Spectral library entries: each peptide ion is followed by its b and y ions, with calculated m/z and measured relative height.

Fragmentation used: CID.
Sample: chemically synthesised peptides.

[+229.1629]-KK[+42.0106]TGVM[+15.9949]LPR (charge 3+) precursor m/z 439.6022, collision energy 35
175.119	7	y1
264.689	41	b2(2+)
266.649	9	y4(2+)
272.172	27	y2
315.213	65	b3(2+)
316.183	15	y5(2+)
343.724	12	b4(2+)
344.694	24	y6(2+)
358.265	8	b1
385.256	25	y3
393.258	71	b5(2+)
395.218	82	y7(2+)
466.775	25	b6(2+)
480.271	3	y8(2+)
523.318	28	b7(2+)
528.371	100	b2
532.291	69	y4
571.844	13	b8(2+)
629.418	11	b3
631.360	16	y5
686.440	3	b4
688.381	43	y6
785.508	1	b5
789.429	38	y7

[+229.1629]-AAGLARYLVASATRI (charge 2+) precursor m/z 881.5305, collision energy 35
301.207	3	b1
372.244	3	b2
429.266	3	b3
523.321	3	b8(2+)
542.350	5	b4
547.320	2	y5
572.856	3	b9(2+)
608.374	4	b10(2+)
610.859	7	y11(2+)
613.387	4	b5
618.357	2	y6
651.890	6	b11(2+)
687.409	6	b12(2+)
695.912	2	y13(2+)
717.425	4	y7
731.430	2	y14(2+)
737.933	10	b13(2+)
769.488	5	b6
815.983	100	b14(2+)
830.509	3	y8
932.552	2	b7
993.573	7	y9
1045.636	3	b8
1144.704	5	b9
1215.741	5	b10
1302.773	3	b11
1373.810	6	b12
1474.858	4	b13

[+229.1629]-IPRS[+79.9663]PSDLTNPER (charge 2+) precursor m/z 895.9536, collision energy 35
343.254	21	b1
365.198	2	y6(2+)
401.214	12	y3
515.257	12	y4
596.408	10	b3
598.253	1	y10(2+)
616.305	6	y5
676.304	40	y11(2+)
695.850	3	b10(2+)
724.830	44	y12(2+)
729.389	100	y6
763.406	3	b4
808.898	10	b12(2+)
844.416	11	y7
860.459	4	b5
931.448	1	y8
947.491	3	b6
1028.501	54	y9
1062.518	57	b7
1175.602	5	b8
1195.499	7	y10
1351.600	9	y11
1390.693	13	b10
1448.653	29	y12
1616.788	10	b12

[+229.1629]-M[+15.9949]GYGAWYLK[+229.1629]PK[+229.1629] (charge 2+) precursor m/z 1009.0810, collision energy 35
376.276	12	y1
377.206	4	b1
434.227	2	b2
473.328	100	y2
553.871	3	y5(2+)
597.290	8	b3
646.910	3	y6(2+)
654.312	21	b4
682.429	2	y7(2+)
710.939	5	y8(2+)
725.349	13	b5
772.920	39	b9(2+)
792.471	3	y9(2+)
820.982	14	y10(2+)
821.447	14	b10(2+)
830.586	42	y3
911.428	16	b6
943.670	25	y4
1074.492	13	b7
1106.734	37	y5
1187.576	24	b8
1292.813	24	y6
1363.850	6	y7
1420.872	16	y8
1544.834	71	b9
1583.935	4	y9
1640.956	16	y10
1641.886	9	b10

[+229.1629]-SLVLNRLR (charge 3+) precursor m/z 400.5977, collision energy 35
175.119	40	y1
222.656	76	y3(2+)
279.677	2	y4(2+)
288.203	19	y2
317.202	8	b1
336.219	11	y5(2+)
385.753	22	y6(2+)
430.286	54	b2
442.295	9	y7(2+)
444.304	7	y3
456.795	71	b6(2+)
513.337	23	b7(2+)
529.355	100	b3
558.347	6	y4
642.439	38	b4
671.431	2	y5
756.482	3	b5

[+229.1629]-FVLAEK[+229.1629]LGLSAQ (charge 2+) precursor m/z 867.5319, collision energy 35
377.239	16	b1
475.251	2	y5
476.307	16	b2
573.868	29	b6(2+)
588.335	6	y6
589.391	17	b3
629.882	3	y10(2+)
630.410	33	b7(2+)
658.921	40	b8(2+)
660.428	27	b4
679.416	2	y11(2+)
715.463	87	b9(2+)
758.979	94	b10(2+)
789.471	20	b5
794.497	100	b11(2+)
945.593	14	y7
1074.636	9	y8
1145.673	14	y9
1146.729	23	b6
1258.757	12	y10
1259.813	15	b7
1316.834	3	b8
1357.825	8	y11
1429.918	5	b9
1516.950	1	b10